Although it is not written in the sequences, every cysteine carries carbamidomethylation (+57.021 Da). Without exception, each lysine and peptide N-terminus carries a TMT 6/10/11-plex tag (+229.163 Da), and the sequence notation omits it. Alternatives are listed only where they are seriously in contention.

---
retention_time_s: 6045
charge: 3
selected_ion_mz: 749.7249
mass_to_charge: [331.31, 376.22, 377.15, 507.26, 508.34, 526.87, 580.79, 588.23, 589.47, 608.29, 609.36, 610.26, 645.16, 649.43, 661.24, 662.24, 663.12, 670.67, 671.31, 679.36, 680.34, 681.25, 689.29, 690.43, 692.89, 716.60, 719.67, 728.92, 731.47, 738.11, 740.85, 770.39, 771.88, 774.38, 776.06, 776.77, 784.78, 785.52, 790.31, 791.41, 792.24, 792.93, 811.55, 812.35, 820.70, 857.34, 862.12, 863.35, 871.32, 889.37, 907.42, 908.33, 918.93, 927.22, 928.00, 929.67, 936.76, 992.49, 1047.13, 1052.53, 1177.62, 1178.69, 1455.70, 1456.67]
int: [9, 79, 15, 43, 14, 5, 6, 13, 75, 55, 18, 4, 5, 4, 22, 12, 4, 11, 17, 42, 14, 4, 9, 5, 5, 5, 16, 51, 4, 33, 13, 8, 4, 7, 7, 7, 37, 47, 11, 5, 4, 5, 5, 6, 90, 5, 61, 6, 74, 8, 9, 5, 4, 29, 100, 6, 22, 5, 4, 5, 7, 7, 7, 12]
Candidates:
- SGTITTSDNAYN(+0.98)IATMK 85%
- SGTITTSDN(+0.98)AYNIATMK 10%
Theoretical neutral mass: 2246.1506 Da
Bonds covered: 11 of 16
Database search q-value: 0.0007
Neutral mass: 2246.153 Da
Interpreted peaks, taking the likeliest candidate:
y1 +K: 376.22
y2 +M: 507.26
y3 +T: 608.29
y4 +A: 679.36
y6 +N(+0.98)I: 907.42
b4: 588.23
b5 +T: 689.29
b6 +T: 790.31
b8 +SD: 992.49
b10 +NA: 1177.62
b10^2: 589.47
b11^2 +Y: 670.67
b12 +N(+0.98): 1455.70
b13^2 +I: 784.78
b14^2 +A: 820.70
b15^2 +T: 871.32
y5-H2O: 774.38
y6-H2O: 889.37
y7-H2O: 1052.53
b14-H2O^2: 811.55
b15-H2O^2: 862.12
y1 isotope: 377.15
y2 isotope: 508.34
y3 isotope: 609.36
y4 isotope: 680.34
b6 isotope: 791.41
y6 isotope: 908.33

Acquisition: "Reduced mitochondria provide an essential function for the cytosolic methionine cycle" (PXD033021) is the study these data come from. The sample analysed here came from Paratrimastix pyriformis. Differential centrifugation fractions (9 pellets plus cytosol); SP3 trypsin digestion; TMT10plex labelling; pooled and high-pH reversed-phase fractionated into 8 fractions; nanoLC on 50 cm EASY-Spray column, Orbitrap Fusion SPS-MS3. Experimental condition: material: cells; tmt channels: differential centrifugation subcellular fractions (LOPIT). Digestion: trypsin. Acquisition details: instrument Orbitrap Fusion, fragmentation CID. MS2 resolution: low (0.5 m/z tolerance).